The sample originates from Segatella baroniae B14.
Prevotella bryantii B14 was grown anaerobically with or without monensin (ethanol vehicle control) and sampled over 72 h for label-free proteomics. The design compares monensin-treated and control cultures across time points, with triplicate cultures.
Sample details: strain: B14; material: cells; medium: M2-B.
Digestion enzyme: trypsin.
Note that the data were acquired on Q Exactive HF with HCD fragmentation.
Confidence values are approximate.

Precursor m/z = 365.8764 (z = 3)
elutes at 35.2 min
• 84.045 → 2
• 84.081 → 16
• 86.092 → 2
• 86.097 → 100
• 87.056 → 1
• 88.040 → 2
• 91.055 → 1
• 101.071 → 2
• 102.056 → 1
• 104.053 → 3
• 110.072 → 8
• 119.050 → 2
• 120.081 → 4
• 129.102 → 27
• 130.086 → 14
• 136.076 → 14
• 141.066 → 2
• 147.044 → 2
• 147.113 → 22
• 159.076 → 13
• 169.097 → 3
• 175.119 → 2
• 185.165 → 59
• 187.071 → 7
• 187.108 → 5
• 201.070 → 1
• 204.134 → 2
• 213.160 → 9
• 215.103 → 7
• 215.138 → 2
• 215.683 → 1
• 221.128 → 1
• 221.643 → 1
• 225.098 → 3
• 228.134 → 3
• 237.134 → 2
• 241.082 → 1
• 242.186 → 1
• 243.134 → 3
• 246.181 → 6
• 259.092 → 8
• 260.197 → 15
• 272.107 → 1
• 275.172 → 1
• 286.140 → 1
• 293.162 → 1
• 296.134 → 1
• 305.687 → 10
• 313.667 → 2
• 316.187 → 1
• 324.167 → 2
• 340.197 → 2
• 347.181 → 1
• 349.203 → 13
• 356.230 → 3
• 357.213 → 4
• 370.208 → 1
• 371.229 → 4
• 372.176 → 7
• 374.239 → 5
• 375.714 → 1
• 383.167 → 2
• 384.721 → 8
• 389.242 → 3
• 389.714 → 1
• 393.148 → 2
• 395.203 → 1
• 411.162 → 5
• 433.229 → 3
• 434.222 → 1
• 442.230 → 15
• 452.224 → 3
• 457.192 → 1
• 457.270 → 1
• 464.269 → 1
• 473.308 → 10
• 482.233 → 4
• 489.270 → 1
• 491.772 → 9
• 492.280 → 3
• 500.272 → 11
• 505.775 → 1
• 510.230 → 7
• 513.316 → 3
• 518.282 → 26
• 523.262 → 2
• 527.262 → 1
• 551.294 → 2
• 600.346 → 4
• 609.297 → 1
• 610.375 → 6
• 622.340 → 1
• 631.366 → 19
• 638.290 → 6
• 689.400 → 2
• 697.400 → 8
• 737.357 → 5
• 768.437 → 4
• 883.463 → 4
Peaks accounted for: Q-NH3 immonium (84.045), K-NH3 immonium (84.081), L/I immonium (86.097), D immonium (88.040), Q immonium (101.071), H immonium (110.072), y1-H2O (129.102), y1-NH3 (130.086), AS-H2O internal (141.066), y1 (147.113), AS internal (159.076), a2 (185.165), DA internal (187.071), VD-CO internal (187.108), b2 (213.160), VD internal (215.103), SH internal (225.098), VQ internal (228.134), HV internal (237.134), y2 (246.181), VDA internal (286.140), ASH internal (296.134), y5 2+ (305.687), SHV internal (324.167), y6-H2O 2+ (340.197), y6 2+ (349.203), y3-H2O (356.230), y3-NH3 (357.213), y3 (374.239), y7-H2O 2+ (375.714), y7 2+ (384.721), ASHV internal (395.203), DASH internal (411.162), y8-H2O 2+ (433.229), SHVQ internal (452.224), y4 (473.308), y9 2+ (491.772), y6 (697.400), y7 (768.437), y8 (883.463)
Call: LVDASHVQVK (secure, 99%)
PTMs: none
Elemental formula: C48H82N14O15
Calculated mass: 1094.6084 Da
Precursor error: -0.9 ppm
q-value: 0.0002
Protein match: beta-galactosidase (PBR_1965, D8DWD5)
Organism: Segatella baroniae
Neutral mass: 1094.607 Da